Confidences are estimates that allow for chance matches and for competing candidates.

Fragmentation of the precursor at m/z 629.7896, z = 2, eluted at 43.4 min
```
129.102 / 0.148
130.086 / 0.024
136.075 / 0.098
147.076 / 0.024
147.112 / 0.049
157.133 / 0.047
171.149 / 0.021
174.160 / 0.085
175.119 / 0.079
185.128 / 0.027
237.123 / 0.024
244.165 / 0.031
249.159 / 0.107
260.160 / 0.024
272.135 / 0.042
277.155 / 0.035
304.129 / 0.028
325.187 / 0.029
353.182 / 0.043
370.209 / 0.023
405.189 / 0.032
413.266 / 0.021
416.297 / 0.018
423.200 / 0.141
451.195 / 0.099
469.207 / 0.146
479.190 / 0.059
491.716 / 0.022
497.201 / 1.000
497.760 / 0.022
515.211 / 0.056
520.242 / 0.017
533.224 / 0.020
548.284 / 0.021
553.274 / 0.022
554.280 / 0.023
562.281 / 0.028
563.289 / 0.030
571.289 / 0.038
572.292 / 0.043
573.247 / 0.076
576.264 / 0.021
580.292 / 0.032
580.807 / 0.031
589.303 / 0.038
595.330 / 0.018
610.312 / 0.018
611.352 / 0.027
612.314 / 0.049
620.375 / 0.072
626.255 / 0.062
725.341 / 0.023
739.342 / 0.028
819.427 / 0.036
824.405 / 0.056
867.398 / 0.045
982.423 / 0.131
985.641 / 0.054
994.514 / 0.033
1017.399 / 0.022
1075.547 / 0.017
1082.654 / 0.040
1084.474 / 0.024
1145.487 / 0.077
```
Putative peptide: IYDQLPEC[Carbamidomethyl]AK plus a sodium ion in place of a proton (+21.982 Da), site not determined (strong)
Identified fragments:
```
129.102 / 0.148 <y1-H2O>
130.086 / 0.024 <y1-NH3>
136.075 / 0.098 <Y immonium>
147.076 / 0.024 <?>
147.112 / 0.049 <y1>
157.133 / 0.047 <?>
171.149 / 0.021 <?>
174.160 / 0.085 <?>
175.119 / 0.079 <?>
185.128 / 0.027 <?>
237.123 / 0.024 <?>
244.165 / 0.031 <?>
249.159 / 0.107 <a2>
260.160 / 0.024 <?>
272.135 / 0.042 <?>
277.155 / 0.035 <b2>
304.129 / 0.028 <?>
325.187 / 0.029 <?>
353.182 / 0.043 <?>
370.209 / 0.023 <?>
405.189 / 0.032 <?>
413.266 / 0.021 <?>
416.297 / 0.018 <?>
423.200 / 0.141 <?>
451.195 / 0.099 <?>
469.207 / 0.146 <?>
479.190 / 0.059 <?>
491.716 / 0.022 <y8++>
497.201 / 1.000 <?>
497.760 / 0.022 <?>
515.211 / 0.056 <?>
520.242 / 0.017 <b4>
533.224 / 0.020 <?>
548.284 / 0.021 <?>
553.274 / 0.022 <?>
554.280 / 0.023 <?>
562.281 / 0.028 <?>
563.289 / 0.030 <?>
571.289 / 0.038 <?>
572.292 / 0.043 <?>
573.247 / 0.076 <y9++>
576.264 / 0.021 <?>
580.292 / 0.032 <?>
580.807 / 0.031 <?>
589.303 / 0.038 <?>
595.330 / 0.018 <?>
610.312 / 0.018 <?>
611.352 / 0.027 <?>
612.314 / 0.049 <?>
620.375 / 0.072 <?>
626.255 / 0.062 <y5>
725.341 / 0.023 <?>
739.342 / 0.028 <y6>
819.427 / 0.036 <?>
824.405 / 0.056 <?>
867.398 / 0.045 <y7>
982.423 / 0.131 <y8>
985.641 / 0.054 <?>
994.514 / 0.033 <?>
1017.399 / 0.022 <?>
1075.547 / 0.017 <?>
1082.654 / 0.040 <?>
1084.474 / 0.024 <?>
1145.487 / 0.077 <y9>
```

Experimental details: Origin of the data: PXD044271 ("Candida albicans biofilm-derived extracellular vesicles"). Species of origin: Candida albicans. Sample details: strain: SC5314; material: biofilm-derived extracellular vesicles; medium: RPMI 1640 with HEPES; time: 48 h biofilm growth. Proteolytic enzyme: trypsin. Acquisition instrument: Q Exactive HF.